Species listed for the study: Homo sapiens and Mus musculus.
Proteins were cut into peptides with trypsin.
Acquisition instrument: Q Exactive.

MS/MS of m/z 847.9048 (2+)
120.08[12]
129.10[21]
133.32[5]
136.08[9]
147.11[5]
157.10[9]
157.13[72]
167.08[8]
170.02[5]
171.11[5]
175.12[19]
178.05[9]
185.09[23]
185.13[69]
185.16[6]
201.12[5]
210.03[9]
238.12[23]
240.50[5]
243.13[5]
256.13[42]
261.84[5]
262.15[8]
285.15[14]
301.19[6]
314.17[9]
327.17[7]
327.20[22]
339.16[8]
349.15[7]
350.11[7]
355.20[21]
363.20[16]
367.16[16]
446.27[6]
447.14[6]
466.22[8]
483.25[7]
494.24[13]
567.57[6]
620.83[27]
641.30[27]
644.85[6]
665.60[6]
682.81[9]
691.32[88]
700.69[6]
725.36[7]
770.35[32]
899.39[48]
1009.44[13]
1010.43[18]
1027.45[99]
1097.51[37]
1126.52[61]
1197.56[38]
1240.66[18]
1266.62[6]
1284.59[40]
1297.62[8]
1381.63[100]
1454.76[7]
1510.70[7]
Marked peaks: imm. F (120.08), PS-CO internal (157.10), a2 (157.13), PS-H2O internal (167.08), y1 (175.12), PS internal (185.09), b2 (185.13), PSA-H2O internal (238.12), LE internal (243.13), PSA internal (256.13), y2 (262.15), b3 (314.17), PSAV internal (355.20), y3 (363.20), y4 (494.24), y5 (641.30), y12-NH3^2 (682.81), y12^2 (691.32), y6 (770.35), y7 (899.39), y8-H2O (1009.44), y8-NH3 (1010.43), y8 (1027.45), y9 (1126.52), y10 (1197.56), y11 (1284.59), y12 (1381.63)
Rank 1: ALEPSAVQEEFMTSR (99%)
PTMs: none | Cleavages seen: 13 of 14 | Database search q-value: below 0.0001 | Species: Homo sapiens